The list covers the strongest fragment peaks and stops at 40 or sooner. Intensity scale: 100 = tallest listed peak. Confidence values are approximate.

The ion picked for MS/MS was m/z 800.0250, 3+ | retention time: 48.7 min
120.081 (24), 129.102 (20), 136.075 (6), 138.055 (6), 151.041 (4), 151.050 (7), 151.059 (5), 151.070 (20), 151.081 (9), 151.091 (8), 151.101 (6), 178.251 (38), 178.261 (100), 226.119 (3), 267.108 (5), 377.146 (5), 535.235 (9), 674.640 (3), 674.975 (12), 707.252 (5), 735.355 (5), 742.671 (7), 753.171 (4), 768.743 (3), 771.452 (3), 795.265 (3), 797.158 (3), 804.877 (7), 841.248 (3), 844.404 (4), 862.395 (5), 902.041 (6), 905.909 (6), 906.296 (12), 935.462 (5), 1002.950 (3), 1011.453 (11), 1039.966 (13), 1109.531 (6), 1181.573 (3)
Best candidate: GDFGPNSDGSFHASSSLTVKSGDE
Probability correct: 0.90
Modifications: none; Monoisotopic mass: 2397.0357 Da; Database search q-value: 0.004; Source protein: IgG receptor FcRn large subunit p51 (FCGRT, P55899); Location: 247-270; Species: Homo sapiens; Measured neutral mass: 2397.053 Da; Residues the ladder does not order: G1-D2, F3-G4, P5-N6, G9-A13, S16-L17, T18-V19, K20-S21, G22-E24
Peak annotations: 120.081 = imm. F; 377.146 = b(4); 535.235 = y(5); 735.355 = y(7); 742.671 = y(22)³⁺; 804.877 = y(16)²⁺; 862.395 = y(17)²⁺; 905.909 = y(18)²⁺; 935.462 = y(9); 1002.950 = y(20)-NH3²⁺; 1011.453 = y(20)²⁺; 1039.966 = b(21)²⁺; 1109.531 = y(11)

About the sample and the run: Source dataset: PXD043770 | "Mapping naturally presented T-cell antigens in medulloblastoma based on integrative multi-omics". Source species: Homo sapiens. Sample conditions: material: brain tumor tissue; clinical group: medulloblastoma; extract: HLA class II immunoprecipitation (Tü39 and L243). The peptides under study were measured in the absence of a protease digestion step. Mass spectrometer: Orbitrap Fusion Lumos. Fragmentation method: HCD.